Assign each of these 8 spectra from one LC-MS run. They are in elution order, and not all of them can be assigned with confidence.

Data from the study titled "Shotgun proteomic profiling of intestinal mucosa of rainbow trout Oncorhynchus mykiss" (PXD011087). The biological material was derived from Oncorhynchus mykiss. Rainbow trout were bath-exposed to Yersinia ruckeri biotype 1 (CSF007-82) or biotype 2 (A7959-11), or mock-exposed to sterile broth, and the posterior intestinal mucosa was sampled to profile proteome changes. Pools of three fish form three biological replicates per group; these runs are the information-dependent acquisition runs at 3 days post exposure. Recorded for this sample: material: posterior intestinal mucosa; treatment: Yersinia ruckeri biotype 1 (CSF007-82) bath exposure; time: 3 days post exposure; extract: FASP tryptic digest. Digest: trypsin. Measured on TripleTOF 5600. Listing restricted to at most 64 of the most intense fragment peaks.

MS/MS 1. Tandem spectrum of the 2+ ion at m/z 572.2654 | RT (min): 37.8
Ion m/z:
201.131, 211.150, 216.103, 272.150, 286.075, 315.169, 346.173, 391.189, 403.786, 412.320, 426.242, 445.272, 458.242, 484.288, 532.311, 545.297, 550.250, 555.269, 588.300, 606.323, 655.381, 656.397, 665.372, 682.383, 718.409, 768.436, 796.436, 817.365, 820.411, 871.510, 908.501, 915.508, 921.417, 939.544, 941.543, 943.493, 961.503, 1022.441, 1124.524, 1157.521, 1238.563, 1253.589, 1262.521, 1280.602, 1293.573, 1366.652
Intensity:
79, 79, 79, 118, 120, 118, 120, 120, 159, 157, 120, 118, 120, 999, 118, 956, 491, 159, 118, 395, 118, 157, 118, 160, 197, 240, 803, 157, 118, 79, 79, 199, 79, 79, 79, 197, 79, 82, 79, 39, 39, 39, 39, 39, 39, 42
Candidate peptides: no reliable match

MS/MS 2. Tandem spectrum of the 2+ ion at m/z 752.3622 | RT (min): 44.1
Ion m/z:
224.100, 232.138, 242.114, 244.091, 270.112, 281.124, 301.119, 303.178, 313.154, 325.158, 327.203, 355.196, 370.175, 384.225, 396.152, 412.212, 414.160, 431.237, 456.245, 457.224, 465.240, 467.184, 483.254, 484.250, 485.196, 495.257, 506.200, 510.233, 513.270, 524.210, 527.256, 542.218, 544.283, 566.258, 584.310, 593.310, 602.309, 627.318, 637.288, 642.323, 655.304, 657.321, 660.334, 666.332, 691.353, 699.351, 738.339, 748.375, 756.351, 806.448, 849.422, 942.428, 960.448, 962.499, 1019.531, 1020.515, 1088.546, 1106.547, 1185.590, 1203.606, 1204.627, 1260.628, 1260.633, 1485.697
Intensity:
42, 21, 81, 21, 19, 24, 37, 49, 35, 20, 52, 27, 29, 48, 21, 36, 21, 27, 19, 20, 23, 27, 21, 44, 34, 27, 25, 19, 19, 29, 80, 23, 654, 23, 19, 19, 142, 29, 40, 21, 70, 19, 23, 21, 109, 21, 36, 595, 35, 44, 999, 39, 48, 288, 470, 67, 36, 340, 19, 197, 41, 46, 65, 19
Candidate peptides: no peptide assigned

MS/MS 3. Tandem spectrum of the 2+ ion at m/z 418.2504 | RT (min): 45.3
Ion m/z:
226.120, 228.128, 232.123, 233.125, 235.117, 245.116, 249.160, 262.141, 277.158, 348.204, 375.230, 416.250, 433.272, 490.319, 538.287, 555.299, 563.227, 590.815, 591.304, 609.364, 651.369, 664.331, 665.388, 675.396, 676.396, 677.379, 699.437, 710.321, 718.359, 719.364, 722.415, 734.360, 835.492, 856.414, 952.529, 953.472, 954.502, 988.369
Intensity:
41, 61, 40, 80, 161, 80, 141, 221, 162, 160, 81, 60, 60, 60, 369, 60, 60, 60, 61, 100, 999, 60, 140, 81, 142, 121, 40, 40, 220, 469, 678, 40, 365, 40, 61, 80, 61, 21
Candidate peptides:
1. LAIYIDK (prob. 90%)
Backbone bonds with an ion: 5 of 6 | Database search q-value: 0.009
Peaks accounted for:
- 245.116: y2-NH3
- 249.160: int(IY-CO)
- 262.141: y2
- 277.158: int(IY)
- 375.230: y3
- 538.287: y4
- 651.369: y5
- 722.415: y6
- 835.492: p

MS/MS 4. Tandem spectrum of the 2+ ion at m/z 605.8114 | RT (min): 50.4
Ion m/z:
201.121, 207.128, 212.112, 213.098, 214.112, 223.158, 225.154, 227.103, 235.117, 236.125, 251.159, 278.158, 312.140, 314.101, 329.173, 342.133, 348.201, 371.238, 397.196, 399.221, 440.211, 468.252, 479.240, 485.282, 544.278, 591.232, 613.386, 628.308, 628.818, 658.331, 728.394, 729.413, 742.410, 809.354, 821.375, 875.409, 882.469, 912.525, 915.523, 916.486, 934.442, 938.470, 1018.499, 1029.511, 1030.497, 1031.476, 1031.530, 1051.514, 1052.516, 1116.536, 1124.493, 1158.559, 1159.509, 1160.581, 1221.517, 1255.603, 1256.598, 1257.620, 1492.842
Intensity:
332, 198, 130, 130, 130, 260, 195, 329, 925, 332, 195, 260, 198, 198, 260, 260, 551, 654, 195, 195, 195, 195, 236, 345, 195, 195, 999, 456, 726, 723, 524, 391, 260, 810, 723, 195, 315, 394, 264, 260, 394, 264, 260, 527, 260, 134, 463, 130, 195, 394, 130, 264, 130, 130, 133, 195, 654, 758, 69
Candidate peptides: not identified

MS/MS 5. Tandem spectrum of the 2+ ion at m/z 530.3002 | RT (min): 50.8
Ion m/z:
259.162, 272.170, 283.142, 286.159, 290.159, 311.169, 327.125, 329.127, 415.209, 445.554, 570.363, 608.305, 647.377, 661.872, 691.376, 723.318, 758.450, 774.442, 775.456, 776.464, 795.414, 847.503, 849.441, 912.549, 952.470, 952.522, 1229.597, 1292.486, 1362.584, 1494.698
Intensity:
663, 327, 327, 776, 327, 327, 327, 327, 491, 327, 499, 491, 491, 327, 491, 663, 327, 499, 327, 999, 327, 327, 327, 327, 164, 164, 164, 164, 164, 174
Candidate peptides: unknown

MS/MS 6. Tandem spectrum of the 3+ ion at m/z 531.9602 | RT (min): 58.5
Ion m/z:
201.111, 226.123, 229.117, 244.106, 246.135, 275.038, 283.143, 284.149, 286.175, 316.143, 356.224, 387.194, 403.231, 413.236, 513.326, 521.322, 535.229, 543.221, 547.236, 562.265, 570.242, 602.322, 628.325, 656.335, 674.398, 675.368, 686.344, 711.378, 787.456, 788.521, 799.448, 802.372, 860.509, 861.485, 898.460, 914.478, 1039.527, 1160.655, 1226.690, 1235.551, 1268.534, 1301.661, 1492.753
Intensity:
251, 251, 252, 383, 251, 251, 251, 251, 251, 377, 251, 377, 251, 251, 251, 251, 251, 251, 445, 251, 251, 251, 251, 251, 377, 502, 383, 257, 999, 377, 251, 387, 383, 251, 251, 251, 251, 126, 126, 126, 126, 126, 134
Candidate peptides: no reliable match

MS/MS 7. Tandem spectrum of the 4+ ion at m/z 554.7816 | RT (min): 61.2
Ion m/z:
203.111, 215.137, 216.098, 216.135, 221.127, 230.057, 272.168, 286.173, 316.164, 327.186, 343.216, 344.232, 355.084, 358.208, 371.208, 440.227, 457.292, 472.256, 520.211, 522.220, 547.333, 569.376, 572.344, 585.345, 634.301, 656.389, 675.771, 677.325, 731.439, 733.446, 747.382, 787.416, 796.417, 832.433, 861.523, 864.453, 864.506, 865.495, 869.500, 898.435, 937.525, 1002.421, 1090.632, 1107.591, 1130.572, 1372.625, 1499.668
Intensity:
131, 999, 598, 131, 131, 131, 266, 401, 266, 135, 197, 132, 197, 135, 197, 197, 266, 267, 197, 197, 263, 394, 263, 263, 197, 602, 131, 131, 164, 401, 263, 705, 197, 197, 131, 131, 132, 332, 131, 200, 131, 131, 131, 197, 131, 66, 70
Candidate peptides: no peptide assigned

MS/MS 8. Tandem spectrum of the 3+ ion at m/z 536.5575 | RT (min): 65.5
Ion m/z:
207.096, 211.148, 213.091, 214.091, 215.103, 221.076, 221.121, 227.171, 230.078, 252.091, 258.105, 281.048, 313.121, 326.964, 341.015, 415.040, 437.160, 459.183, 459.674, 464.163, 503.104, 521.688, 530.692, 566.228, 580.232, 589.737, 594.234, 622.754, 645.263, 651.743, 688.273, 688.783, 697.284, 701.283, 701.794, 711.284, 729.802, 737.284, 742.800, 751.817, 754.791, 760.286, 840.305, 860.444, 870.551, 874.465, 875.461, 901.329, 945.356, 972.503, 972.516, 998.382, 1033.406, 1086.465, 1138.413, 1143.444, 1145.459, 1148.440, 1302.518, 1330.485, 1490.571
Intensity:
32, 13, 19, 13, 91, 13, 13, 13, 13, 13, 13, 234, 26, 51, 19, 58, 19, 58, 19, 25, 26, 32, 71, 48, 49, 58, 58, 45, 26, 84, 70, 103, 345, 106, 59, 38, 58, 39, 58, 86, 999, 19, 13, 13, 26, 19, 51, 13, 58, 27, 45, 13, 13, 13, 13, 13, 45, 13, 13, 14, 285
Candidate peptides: unknown